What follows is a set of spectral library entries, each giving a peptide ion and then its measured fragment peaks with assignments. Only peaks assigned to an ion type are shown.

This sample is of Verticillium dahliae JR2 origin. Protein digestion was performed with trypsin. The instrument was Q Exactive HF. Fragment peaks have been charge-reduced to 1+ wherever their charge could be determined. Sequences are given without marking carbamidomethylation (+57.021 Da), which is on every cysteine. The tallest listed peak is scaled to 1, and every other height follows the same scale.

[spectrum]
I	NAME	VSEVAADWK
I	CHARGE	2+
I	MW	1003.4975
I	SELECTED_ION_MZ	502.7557
MZ	Rel. Int.	ion
905.4326	0.308	y(8)
818.4078	0.156	y(7)
689.3618	0.220	y(6)
590.2925	0.442	y(5)
519.2577	0.165	y(4)
448.2174	0.197	y(3)
333.1920	0.792	y(2)
316.1536	0.178	b(3)
298.1376	0.254	b(3)-H2O
258.1087	0.104	int AAD
229.1167	0.039	int EV
217.0815	0.153	int SE
201.1235	0.137	int EV-CO
199.0710	0.036	int SE-H2O
189.0867	0.071	int SE-CO
187.1078	0.253	b(2)
169.0972	0.171	b(2)-H2O
159.1130	0.462	a(2)
159.0923	0.134	Imm-W
147.1125	0.277	y(1)
130.0863	0.164	y(1)-NH3
129.1024	0.450	y(1)-H2O
102.0551	0.251	Imm-E
84.0814	0.380	Imm-K-NH3
84.0451	0.069	Imm-E-H2O
72.0815	1.000	Imm-V
ID confidence: 0.99